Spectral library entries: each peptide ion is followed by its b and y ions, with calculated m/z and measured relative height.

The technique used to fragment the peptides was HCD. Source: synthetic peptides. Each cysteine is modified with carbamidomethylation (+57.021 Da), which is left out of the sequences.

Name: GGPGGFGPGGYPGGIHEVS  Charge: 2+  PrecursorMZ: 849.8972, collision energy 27
	212.103,13 b3
	269.124,11 b4
	326.146,29 b5
	471.220,26 y4
	473.214,60 b6
	530.236,22 b7
	585.283,11 y12 2+
	613.794,5 y13 2+
	641.325,4 y6
	683.320,18 b16 2+
	684.310,6 b9
	687.328,5 y14 2+
	698.347,9 y7
	715.839,7 y15 2+
	741.331,10 b10
	747.842,49 b17 2+
	792.876,77 y17 2+
	795.400,100 y8
	797.376,37 b18 2+
	821.386,26 y18 2+
	904.395,29 b11
	958.463,13 y9
	1015.484,12 y10
	1072.506,10 y11
	1115.490,4 b14
	1169.559,61 y12
	1226.580,74 y13
	1228.575,10 b15
	1365.633,5 b16
	1373.648,15 y14
	1430.670,6 y15
	1487.691,5 y16

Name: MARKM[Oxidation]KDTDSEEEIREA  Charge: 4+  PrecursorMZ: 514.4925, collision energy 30
	219.098,4 y2
	244.645,5 y4 2+
	373.688,4 y6 2+
	375.199,52 y3
	394.186,9 b10 3+
	437.201,16 b11 3+
	474.551,5 y12 3+
	480.215,11 b12 3+
	488.283,100 y4
	489.747,7 b8 2+
	547.260,30 b9 2+
	590.776,54 b10 2+
	612.957,7 b15 3+
	617.325,89 y5
	655.297,95 b11 2+
	655.972,5 b16 3+
	711.323,9 y12 2+
	719.819,38 b12 2+
	746.368,52 y6
	784.340,14 b13 2+
	784.841,12 y13 2+
	875.411,5 y7

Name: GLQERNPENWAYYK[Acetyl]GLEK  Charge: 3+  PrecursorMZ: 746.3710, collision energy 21
	147.113,4 y1
	276.155,5 y2
	446.261,20 y4
	462.730,20 b8 2+
	471.750,11 y7 2+
	519.752,25 b9 2+
	600.308,8 y9 2+
	612.791,51 b10 2+
	616.366,8 y5
	648.310,65 b11 2+
	657.330,6 y10 2+
	729.842,35 b12 2+
	779.430,44 y6
	896.426,18 b14 2+
	905.450,8 y14 2+
	924.453,16 b8
	942.493,100 y7
	969.971,20 y15 2+
	1013.530,59 y8
	1034.000,21 y16 2+
	1038.496,17 b9
	1046.000,7 b17 2+
	1199.609,17 y9
	1295.613,8 b11
	1313.652,9 y10

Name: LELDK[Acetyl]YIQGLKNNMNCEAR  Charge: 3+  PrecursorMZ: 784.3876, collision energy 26
	175.119,5 y1
	243.134,60 b2
	246.156,5 y2
	356.218,6 b3
	471.245,4 b4
	535.229,3 y4
	568.750,15 y9 2+
	625.292,1 y10 2+
	641.350,5 b5
	649.272,10 y5
	653.803,24 y11 2+
	717.832,20 y12 2+
	774.375,31 y13 2+
	780.313,5 y6
	786.425,1 b13 2+
	804.414,5 b6
	855.906,47 y14 2+
	894.356,5 y7
	917.498,1 b7
	940.959,37 y15 2+
	998.472,64 y16 2+
	1008.399,15 y8
	1045.556,1 b8
	1055.014,100 y17 2+
	1102.578,1 b9
	1119.536,16 y18 2+
	1136.494,7 y9
	1306.599,7 y11
	1434.658,4 y12

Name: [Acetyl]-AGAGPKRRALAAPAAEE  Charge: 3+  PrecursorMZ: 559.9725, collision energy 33
	148.060,43 y1
	171.076,2 b2
	242.114,2 b3
	277.103,4 y2
	348.140,1 y3
	546.325,4 b11 2+
	581.844,33 b12 2+
	630.370,8 b13 2+
	665.889,85 b14 2+
	701.407,100 b15 2+
	765.929,78 b16 2+
	782.931,3 y16 2+

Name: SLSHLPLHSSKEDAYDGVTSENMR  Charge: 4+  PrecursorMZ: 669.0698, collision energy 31
	175.119,9 y1
	201.123,9 b2
	288.155,1 b3
	306.159,3 y2
	318.642,2 y5 2+
	369.166,7 y6 2+
	420.202,13 y3
	425.214,13 b4
	443.251,4 b8 2+
	486.767,2 b9 2+
	538.298,24 b5
	549.245,21 y4
	555.946,1 b15 3+
	594.288,4 b16 3+
	613.295,5 b17 3+
	635.351,1 b6
	636.277,53 y5
	646.318,1 b18 3+
	658.852,2 b12 2+
	716.365,5 b13 2+
	737.325,100 y6
	748.435,6 b7
	751.884,8 b14 2+
	833.415,7 b15 2+
	836.393,6 y7
	885.494,3 b8
	890.929,4 b16 2+
	893.415,14 y8
	894.889,2 y16 2+
	919.439,19 b17 2+
	968.974,2 b18 2+
	972.526,1 b9
	1008.441,9 y9
	1068.487,1 y19 2+

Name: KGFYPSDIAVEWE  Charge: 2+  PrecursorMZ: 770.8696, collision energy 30
	148.060,44 y1
	333.192,2 b3
	334.140,83 y2
	454.729,4 b8 2+
	463.182,6 y3
	490.248,13 b9 2+
	496.255,21 b4
	539.782,3 b10 2+
	593.308,1 b5
	604.303,2 b11 2+
	697.343,6 b12 2+
	746.372,2 y6
	795.367,16 b7
	908.451,21 b8
	979.488,48 b9
	1078.557,49 b10
	1207.599,100 b11
	1393.679,3 b12

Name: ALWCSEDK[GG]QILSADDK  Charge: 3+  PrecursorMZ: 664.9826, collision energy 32
	147.113,13 y1
	185.128,17 b2
	189.087,1 y3 2+
	262.140,40 y2
	324.664,1 y6 2+
	371.208,11 b3
	377.167,20 y3
	448.204,24 y4
	531.238,4 b4
	535.236,90 y5
	552.743,2 b8 2+
	566.304,4 y9 2+
	616.772,2 b9 2+
	618.270,1 b5
	623.817,3 y10 2+
	648.320,100 y6
	731.855,7 y12 2+
	761.404,48 y7
	811.870,13 y13 2+
	862.340,9 b7
	889.463,18 y8
	904.910,10 y14 2+
	1104.478,4 b8
	1131.600,5 y9
	1232.536,6 b9
	1246.627,6 y10
	1375.670,3 y11
	1462.702,11 y12

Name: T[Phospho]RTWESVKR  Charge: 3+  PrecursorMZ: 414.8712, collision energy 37
	175.119,82 y1
	201.645,6 y3 2+
	245.161,22 y4 2+
	303.214,65 y2
	402.282,36 y3
	453.246,1 y7 2+
	489.314,100 y4
	531.296,2 y8 2+
	618.357,30 y5
	804.436,2 y6

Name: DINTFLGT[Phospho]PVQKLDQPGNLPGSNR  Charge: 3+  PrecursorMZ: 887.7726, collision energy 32
	175.119,10 y1
	229.118,25 b2
	343.161,20 b3
	444.209,21 b4
	456.238,24 y9 2+
	520.268,5 y10 2+
	530.268,83 y5
	591.277,10 b5
	643.352,16 y6
	698.371,15 y13 2+
	704.361,11 b6
	757.395,13 y7
	814.417,17 y8
	860.460,51 y16 2+
	911.469,100 y9
	979.478,14 y18 2+
	1036.020,12 y19 2+
	1039.528,30 y10
	1154.555,29 y11
	1160.078,8 y21 2+
	1267.639,11 y12
	1395.734,8 y13

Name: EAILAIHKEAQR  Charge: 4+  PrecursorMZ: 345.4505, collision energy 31
	175.119,10 y1
	201.087,1 b2
	256.809,3 y6 3+
	294.503,4 y7 3+
	303.178,3 y2
	316.180,6 y5 2+
	318.182,6 y8 3+
	355.877,8 y9 3+
	374.215,11 y3
	384.709,100 y6 2+
	441.251,25 y7 2+
	476.770,58 y8 2+
	503.257,28 y4
	533.312,29 y9 2+
	631.352,42 y5
	768.411,15 y6
	881.495,2 y7

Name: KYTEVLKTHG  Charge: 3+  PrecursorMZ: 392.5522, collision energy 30
	213.098,97 y2
	278.166,22 y5 2+
	292.166,10 b2
	314.146,85 y3
	327.700,22 y6 2+
	392.222,34 y7 2+
	393.213,21 b3
	442.241,100 y4
	442.745,61 y8 2+
	522.256,29 b4
	524.277,97 y9 2+
	555.325,93 y5
	621.324,20 b5
	654.393,56 y6
	783.436,42 y7
	884.484,22 y8